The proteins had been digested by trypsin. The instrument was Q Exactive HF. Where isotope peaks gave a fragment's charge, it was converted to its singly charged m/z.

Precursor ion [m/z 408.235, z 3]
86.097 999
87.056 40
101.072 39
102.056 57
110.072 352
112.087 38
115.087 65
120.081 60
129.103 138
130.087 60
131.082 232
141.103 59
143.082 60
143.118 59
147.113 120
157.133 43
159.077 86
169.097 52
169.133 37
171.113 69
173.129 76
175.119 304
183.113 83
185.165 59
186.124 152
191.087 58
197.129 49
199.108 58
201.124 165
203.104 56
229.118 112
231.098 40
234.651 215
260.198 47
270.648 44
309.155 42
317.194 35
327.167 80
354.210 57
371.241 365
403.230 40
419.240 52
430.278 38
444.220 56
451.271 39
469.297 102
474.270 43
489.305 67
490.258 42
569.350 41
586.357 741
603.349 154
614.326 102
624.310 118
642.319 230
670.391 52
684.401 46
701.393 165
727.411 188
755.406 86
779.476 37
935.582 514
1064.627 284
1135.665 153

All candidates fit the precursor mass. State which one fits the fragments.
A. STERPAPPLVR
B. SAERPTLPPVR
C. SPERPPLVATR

B, SAERPTLPPVR. Matching the b and y ions to the spectrum gives 3 for A, 12 for B and 3 for C.

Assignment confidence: 0.99
Peak assignments: 86.10 imm(L/I), 102.06 imm(E), 112.09 imm(R-NH3), 131.08 a2, 159.08 b2, 169.13 PV-CO internal, 171.11 PT-CO internal, 175.12 y1, 186.12 y3(2+), 197.13 PV internal, 199.11 PT internal, 234.65 y4(2+), 354.21 y3-NH3, 371.24 y3, 444.22 b4, 451.27 y4-NH3, 614.33 a6, 624.31 b6-H2O, 642.32 b6, 727.41 a7, 755.41 b7, 779.48 y7, 935.58 y8, 1064.63 y9, 1135.67 y10